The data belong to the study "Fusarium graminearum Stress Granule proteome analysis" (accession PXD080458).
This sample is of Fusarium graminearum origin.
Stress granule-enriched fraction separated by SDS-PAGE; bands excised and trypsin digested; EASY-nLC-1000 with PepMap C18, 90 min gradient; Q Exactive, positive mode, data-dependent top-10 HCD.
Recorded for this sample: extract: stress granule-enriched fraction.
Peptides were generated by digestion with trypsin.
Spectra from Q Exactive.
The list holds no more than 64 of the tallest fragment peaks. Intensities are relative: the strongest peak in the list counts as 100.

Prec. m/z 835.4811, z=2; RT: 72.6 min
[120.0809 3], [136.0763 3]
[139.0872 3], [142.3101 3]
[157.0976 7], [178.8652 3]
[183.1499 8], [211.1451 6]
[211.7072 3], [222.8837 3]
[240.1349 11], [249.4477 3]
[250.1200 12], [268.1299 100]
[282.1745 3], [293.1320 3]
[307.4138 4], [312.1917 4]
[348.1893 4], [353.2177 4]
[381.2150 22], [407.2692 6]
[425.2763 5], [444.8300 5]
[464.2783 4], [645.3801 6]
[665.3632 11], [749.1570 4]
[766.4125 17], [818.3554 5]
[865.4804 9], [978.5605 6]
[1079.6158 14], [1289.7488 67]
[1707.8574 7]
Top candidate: (+42.01)-PQIPITIVTGFLGSGK (0.99)
Chemical formula: C78H128N18O22
Calculated monoisotopic mass: 1668.9451 Da
Mass error: +1.5 ppm
Bond coverage: 8 of 15
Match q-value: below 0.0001
Peak annotations:
b2: 268.1299
y13: 1289.7488
b3: 381.2150
y8: 766.4125
y11: 1079.6158
b2-H2O: 250.1200
a2: 240.1349
y7: 665.3632
y9: 865.4804
IP-CO internal: 183.1499
IP internal: 211.1451
y13(2+): 645.3801
y10: 978.5605
IPIT internal: 425.2763
y4: 348.1893
a3: 353.2177
PIT internal: 312.1917
Imm-F: 120.0809